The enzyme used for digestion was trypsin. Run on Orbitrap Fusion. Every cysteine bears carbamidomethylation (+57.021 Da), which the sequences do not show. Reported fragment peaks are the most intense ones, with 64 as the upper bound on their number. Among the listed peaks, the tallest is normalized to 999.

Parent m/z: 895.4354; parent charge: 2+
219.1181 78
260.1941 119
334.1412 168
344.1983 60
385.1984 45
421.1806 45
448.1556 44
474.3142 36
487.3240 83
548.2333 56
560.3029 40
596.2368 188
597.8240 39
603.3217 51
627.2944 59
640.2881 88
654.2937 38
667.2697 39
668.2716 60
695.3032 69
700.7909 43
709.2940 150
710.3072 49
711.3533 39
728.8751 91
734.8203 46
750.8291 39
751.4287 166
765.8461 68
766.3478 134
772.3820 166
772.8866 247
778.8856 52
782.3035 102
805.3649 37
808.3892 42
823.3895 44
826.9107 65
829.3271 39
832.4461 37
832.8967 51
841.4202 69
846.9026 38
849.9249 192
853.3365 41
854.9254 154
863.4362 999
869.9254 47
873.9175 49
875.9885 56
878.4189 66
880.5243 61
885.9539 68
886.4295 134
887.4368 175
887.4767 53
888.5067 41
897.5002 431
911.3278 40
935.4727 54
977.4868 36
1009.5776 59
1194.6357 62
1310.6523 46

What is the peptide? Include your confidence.
M[+15.9949]VSFDADEKTYNLIK
Match confidence: confident, 99%
Alternative assignments: none

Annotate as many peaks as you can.
219.1181,a2
260.1941,y2
334.1412,b3
487.3240,y4
596.2368,b5
597.8240,y10(2+)
667.2697,b6
700.7909,b12-17(2+)
709.2940,b12(2+)
728.8751,y12(2+)
751.4287,y6
765.8461,b13(2+)
772.3820,y13(2+)
772.8866,y13(2+) 13C
782.3035,b7
863.4362,parent-64(2+)
886.4295,parent-18(2+)
911.3278,b8
1194.6357,y10